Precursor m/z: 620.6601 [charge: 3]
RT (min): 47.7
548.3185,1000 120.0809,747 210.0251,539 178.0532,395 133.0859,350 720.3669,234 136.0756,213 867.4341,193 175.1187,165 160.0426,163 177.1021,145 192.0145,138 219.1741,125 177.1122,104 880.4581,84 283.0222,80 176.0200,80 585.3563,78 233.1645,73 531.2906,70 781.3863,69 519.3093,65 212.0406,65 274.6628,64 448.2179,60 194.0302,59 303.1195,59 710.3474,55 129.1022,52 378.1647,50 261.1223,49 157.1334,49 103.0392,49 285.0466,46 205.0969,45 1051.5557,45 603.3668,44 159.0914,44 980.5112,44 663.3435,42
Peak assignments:
y4: 548.3185
imm F: 120.0809
y6: 720.3669
imm Y: 136.0756
y7: 867.4341
y1: 175.1187
a1: 177.1021
b7: 880.4581
y4-NH3: 531.2906
y4++: 274.6628
b3: 448.2179
b5: 710.3474
int. DYV: 378.1647
int. PY: 261.1223
b1: 205.0969
y9: 1051.5557
y8: 980.5112
y5: 663.3435
Proposed peptides: {"[Carbamidomethyl]-FKDYVVALFGDPYIR": "strong"}
Chemical formula: C90H130N20O23
Theoretical neutral mass: 1858.9618 Da
Intensity explained: 55%
Bonds covered: 10 of 14
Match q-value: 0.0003
Protein match: VWFA domain-containing protein (BOX15_Mlig022224g1, A0A267GJ37)
Residues: 94-108
Order not fixed by the main ion series: K2-D3, Y4-V5, P12-I14

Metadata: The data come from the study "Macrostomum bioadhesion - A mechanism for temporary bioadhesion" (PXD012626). Organism of origin: Macrostomum lignano. Recorded for this sample: strain: DV1; material: adhesive footprints. enzyme=trypsin. The instrument was Q Exactive, and the fragmentation method was HCD.